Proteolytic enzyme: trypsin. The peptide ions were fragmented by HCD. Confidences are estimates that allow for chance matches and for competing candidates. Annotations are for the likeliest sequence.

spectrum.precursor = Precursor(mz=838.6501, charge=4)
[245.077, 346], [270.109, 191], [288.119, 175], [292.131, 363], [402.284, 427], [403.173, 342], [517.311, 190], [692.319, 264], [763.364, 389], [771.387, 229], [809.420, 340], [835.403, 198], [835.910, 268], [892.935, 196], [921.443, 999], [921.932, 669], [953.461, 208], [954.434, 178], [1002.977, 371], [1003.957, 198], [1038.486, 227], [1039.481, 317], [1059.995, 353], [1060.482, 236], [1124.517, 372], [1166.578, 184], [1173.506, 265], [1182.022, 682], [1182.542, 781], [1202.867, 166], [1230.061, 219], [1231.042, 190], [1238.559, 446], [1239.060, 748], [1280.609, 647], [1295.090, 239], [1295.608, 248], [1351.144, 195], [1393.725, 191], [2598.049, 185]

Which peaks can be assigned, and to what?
{"402.284": "y3", "517.311": "y4", "809.420": "y6", "1038.486": "y8", "1166.578": "y9", "1280.609": "y10", "1393.725": "y11", "835.403": "y13 2+", "892.935": "y14 2+", "921.443": "y15 2+", "1002.977": "y16 2+", "1059.995": "y17 2+", "1124.517": "y18 2+", "1182.022": "y19 2+", "1238.559": "y20 2+", "1295.090": "y21 2+", "763.364": "b7", "1173.506": "y19-NH3 2+", "1230.061": "y20-NH3 2+", "245.077": "internal DE", "270.109": "internal ASE-H2O", "288.119": "internal ASE", "292.131": "internal YQ", "835.910": "y13 2+ isotope", "1239.060": "y20 2+ isotope"}

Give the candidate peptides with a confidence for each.
ALASEYQILDENYGDEFINKNDYEDVKR
Chance of being right: 99%

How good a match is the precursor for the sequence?
The error is +4.0 ppm relative to the theoretical m/z of 838.6468.

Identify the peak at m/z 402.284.
It is y3 at m/z 402.284: the last 3 residues (VKR), charge 1+.